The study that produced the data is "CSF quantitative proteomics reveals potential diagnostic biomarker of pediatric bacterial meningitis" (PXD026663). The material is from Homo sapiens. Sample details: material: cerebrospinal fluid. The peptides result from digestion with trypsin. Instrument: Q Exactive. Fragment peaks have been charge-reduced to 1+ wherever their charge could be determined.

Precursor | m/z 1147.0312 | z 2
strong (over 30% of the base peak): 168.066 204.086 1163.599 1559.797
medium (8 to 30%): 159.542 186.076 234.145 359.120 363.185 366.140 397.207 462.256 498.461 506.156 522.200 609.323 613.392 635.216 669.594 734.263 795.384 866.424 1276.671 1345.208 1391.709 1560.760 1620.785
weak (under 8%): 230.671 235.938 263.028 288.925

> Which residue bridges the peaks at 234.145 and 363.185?
Difference 129.040, in line with glutamate (E) (residue mass 129.043).

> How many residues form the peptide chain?
21 amino acid residues.

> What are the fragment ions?
- 234.145: y2 +SK
- 363.185: y3 +E
- 462.256: y4 +V
- 609.323: y5 +F
- 795.384: y7 +AD
- 866.424: y8 +A
- 1163.599: y11 +PSL
- 1276.671: y12 +L
- 1391.709: y13 +D
- 1559.797: y15 +PA
- 734.263: b6
- 359.120: int END
- 397.207: int PADL
- 506.156: int NDEM[Oxidation]

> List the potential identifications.
1. VENDEM[Oxidation]PADLPSLAADFVESK, 99%

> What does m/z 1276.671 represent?
You are looking at y12 at m/z 1276.671, which corresponds to the last 12 residues (LPSLAADFVESK), charge 1+.

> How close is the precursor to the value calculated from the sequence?
The calculated m/z comes out at 1147.0307, for an error of +0.5 ppm.

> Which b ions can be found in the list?
b6.